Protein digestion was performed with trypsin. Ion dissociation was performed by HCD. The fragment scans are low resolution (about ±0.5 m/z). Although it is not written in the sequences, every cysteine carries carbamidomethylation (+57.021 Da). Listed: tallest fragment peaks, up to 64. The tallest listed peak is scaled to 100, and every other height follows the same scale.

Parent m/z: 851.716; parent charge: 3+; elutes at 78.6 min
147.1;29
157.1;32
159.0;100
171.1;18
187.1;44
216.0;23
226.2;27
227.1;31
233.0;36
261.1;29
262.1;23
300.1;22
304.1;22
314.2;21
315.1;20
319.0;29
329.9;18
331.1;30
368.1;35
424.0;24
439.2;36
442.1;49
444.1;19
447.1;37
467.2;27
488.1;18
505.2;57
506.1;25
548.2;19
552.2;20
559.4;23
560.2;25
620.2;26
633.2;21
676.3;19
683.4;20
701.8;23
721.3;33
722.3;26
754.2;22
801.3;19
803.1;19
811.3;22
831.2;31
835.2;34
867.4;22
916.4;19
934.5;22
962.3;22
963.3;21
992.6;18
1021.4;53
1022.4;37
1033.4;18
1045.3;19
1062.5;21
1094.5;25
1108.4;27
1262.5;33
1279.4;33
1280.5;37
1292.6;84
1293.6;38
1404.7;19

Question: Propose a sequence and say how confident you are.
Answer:
#1 GVENDTPYWLVGNSWNTDWGDK, probability 0.99

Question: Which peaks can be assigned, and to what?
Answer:
147.1 → y1
157.1 → b2
159.0 → Imm-W
262.1 → y2
319.0 → y3
505.2 → y4
506.1 → y4 13C
620.2 → y5
721.3 → y6
835.2 → y7
1021.4 → y8
1022.4 → y8 13C
1045.3 → b9-NH3
1062.5 → b9
1108.4 → y9
1279.4 → y11

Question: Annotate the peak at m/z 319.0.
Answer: The peak at m/z 319.0 comes from y3, that is, the last 3 residues (GDK), charge 1+.